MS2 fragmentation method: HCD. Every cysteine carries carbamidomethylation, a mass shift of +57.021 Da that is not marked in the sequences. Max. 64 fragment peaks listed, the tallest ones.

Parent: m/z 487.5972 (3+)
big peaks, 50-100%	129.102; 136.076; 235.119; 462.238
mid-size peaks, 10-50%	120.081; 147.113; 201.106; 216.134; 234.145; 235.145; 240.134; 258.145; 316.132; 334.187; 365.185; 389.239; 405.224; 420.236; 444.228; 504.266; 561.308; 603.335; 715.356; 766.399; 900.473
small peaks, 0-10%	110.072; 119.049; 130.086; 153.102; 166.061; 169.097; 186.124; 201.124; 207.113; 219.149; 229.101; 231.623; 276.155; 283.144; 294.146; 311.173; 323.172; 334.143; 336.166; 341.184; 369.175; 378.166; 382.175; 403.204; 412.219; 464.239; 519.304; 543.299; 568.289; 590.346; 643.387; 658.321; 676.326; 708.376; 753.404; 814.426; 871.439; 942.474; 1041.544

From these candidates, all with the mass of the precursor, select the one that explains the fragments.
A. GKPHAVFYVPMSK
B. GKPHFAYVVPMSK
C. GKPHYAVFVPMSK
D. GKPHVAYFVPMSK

GKPHVAYFVPMSK, labeled D. b and y ions matched in the spectrum: 12 for A, 11 for B, 12 for C and 16 for D.

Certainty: confident
Fragment matches: 110.072 Imm-H, 120.081 Imm-F, 129.102 y1-18, 130.086 y1-17, 136.076 Imm-Y, 147.113 y1, 169.097 b2-17, 186.124 b2, 201.106 internal-PM-28, 216.134 y2-18, 229.101 internal-PM, 231.623 y4^2+, 234.145 y2, 235.119 internal-PH, 316.132 internal-PMS, 334.187 internal-PHV, 365.185 y3, 382.175 internal-AYF, 405.224 internal-PHVA, 420.236 b4, 444.228 y4-18, 462.238 y4, 519.304 b5, 543.299 y5-18, 561.308 y5, 568.289 internal-PHVAY, 590.346 b6, 708.376 y6, 715.356 internal-PHVAYF, 753.404 b7, 871.439 y7, 900.473 b8, 942.474 y8, 1041.544 y9